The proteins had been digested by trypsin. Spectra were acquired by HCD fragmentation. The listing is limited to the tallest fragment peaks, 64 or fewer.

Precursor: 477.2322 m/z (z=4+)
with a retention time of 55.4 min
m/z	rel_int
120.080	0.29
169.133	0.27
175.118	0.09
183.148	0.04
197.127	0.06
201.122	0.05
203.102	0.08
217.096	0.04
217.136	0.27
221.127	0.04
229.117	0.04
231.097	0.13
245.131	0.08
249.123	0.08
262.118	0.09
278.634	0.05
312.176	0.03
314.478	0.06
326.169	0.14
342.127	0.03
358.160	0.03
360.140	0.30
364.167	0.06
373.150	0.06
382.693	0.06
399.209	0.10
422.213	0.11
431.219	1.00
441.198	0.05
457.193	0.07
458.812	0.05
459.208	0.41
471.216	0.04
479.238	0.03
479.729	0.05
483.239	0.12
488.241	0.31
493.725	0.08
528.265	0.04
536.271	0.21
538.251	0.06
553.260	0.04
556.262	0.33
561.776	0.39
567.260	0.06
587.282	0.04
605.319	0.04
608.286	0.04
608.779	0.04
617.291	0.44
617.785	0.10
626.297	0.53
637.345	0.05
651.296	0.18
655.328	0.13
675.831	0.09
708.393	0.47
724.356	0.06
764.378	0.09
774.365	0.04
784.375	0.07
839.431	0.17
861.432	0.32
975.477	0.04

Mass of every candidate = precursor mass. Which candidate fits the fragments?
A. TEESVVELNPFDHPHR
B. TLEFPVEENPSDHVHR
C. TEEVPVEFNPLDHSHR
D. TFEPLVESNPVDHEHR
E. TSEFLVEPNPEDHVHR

Chosen: C (TEEVPVEFNPLDHSHR). Count of matched b and y ions: 5 for A, 3 for B, 22 for C, 5 for D and 2 for E.

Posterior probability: 0.99
Annotation:
120.080 imm. F
169.133 internal-VP-CO
175.118 y1
197.127 internal-VP
201.122 internal-EV-CO
203.102 a2
229.117 internal-EV
231.097 b2
262.118 internal-FN
312.176 y2
326.169 internal-EVP
342.127 b3-H2O
358.160 internal-EEV
360.140 b3
382.693 y6 2+
399.209 y3
422.213 y7-H2O 2+
431.219 y7 2+
441.198 b4-H2O
459.208 b4
479.238 y8-H2O 2+
479.729 y8-NH3 2+
483.239 y12 3+
488.241 y8 2+
528.265 a5
536.271 y4
538.251 b5-H2O
553.260 y9-NH3 2+
556.262 b5
561.776 y9 2+
587.282 internal-PVEFN
617.291 y10-H2O 2+
617.785 y10-NH3 2+
626.297 y10 2+
651.296 y5
655.328 b6
675.831 y11 2+
724.356 y12 2+
764.378 y6
784.375 b7
861.432 y7
975.477 y8